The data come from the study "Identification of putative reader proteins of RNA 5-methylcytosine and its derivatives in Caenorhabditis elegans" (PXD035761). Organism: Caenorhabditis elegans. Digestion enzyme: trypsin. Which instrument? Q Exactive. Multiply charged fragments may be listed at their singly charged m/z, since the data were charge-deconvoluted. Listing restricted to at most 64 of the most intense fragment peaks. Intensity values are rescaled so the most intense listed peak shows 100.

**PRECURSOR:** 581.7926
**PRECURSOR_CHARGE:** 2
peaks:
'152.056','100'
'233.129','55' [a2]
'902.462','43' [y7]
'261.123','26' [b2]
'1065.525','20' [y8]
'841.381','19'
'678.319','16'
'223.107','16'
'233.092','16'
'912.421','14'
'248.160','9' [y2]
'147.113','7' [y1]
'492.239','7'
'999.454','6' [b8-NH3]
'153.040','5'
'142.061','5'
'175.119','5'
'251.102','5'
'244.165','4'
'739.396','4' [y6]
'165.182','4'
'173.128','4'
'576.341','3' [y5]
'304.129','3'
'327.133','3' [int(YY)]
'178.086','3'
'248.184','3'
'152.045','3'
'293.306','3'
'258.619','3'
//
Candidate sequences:
1. PYYYNTLTK	high
Chemical formula: C56H79N11O16; Mass error: +0.0 ppm; Explained intensity: 43%; Bonds covered: 6 of 8; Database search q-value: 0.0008